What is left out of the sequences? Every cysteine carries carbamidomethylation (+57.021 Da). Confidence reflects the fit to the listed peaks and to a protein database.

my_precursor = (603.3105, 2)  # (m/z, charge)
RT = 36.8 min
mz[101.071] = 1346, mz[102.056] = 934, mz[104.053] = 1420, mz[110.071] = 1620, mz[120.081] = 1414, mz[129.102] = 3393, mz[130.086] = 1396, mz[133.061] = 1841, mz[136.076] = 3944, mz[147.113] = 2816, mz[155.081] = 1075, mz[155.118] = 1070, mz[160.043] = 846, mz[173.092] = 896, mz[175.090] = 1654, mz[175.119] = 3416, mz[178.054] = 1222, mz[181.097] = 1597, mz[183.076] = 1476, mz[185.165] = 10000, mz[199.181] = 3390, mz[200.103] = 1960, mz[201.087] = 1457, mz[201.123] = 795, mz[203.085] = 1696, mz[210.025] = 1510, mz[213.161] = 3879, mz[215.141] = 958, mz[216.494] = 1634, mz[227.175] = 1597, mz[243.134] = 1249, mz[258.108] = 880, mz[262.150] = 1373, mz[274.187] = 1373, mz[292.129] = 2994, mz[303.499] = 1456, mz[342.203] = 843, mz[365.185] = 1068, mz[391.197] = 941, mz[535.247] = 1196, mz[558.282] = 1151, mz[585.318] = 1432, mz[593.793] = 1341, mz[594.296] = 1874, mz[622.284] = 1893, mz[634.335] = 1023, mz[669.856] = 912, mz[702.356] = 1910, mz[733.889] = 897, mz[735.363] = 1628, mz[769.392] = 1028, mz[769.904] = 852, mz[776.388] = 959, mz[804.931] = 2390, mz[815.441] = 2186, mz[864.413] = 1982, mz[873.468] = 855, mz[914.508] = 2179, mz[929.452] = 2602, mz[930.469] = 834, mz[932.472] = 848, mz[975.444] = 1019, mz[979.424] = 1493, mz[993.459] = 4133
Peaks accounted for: y1 +K (147.113), y3 +AM(+15.99) (365.185), y5 +EQ (622.284), y6 +I (735.363), y7 +E (864.413), y8 +E (993.459), b2 +VI (213.161), b3 +E (342.203), y1-18 (129.102), y1-17 (130.086), y8-64 (929.452), y8-18 (975.444), a2 (185.165), prec-18^2+ (594.296), imm Q (101.071), imm E (102.056), imm M (104.053)
Peptide matches:
#1 VIEEIEQAM(+15.99)K (99%)
PTMs: oxidation on M9; Calculated mass: 1204.6009 Da; Bonds covered: 6 of 9; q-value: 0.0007; From protein: Translation initiation factor IF-2 (infB, A0ABT6THF9); Neutral mass: 1204.606 Da; Order not fixed by the main ion series: V1-I2, E6-Q7, A8-M9

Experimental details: This sample is of Cohnella sp. origin. The sample: strain: 56 VKM B-36720; genome: JAZDQE000000000; material: culture supernatant (secretome); extract: in-gel tryptic digest. For digestion, trypsin was used. Instrument used: Q Exactive HF. Fragmentation used: HCD.